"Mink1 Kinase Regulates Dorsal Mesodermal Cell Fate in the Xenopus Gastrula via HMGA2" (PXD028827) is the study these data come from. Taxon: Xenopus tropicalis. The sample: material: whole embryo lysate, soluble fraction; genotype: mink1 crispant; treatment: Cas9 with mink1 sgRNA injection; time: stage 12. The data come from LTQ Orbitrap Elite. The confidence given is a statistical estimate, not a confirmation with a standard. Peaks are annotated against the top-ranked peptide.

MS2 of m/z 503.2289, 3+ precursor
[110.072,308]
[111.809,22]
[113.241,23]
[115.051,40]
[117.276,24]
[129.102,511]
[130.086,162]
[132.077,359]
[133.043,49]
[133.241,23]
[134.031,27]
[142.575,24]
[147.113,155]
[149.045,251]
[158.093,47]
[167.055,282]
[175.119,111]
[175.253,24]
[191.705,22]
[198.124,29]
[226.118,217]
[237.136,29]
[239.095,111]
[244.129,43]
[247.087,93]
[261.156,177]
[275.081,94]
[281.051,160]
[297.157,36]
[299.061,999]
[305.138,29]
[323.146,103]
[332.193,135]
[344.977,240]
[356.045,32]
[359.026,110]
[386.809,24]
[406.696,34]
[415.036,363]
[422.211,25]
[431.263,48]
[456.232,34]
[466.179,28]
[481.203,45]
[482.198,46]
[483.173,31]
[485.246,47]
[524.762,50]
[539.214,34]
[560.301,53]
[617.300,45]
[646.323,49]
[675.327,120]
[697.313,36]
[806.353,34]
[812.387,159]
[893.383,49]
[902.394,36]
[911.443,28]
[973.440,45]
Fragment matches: 110.07: H immonium, 129.10: y(1)-H2O, 130.09: y(1)-NH3, 133.04: C(cam) immonium, 147.11: y(1), 244.13: y(2)-NH3, 247.09: a(2), 261.16: y(2), 275.08: b(2), 323.15: int GQH, 332.19: y(3), 406.70: y(7)^2, 422.21: int GQHV, 431.26: y(4), 456.23: y(8)^2, 466.18: b(8)-NH3^2, 481.20: int VHDE, 483.17: int C(+57.02)GQH, 524.76: y(9)^2, 539.21: b(9)^2, 560.30: y(5), 617.30: y(11)^2, 675.33: y(6), 697.31: y(12)^2, 812.39: y(7), 911.44: y(8)
Putative peptide: NC(+57.02)GQHVHDEVANK
Probability: 99%
Mods: carbamidomethylation on C2 | Elemental formula: C60H94N22O22S | Calculated monoisotopic mass: 1506.6634 Da | Precursor neutral mass: 1506.665 Da | Residues whose order the peaks leave open: G3-Q4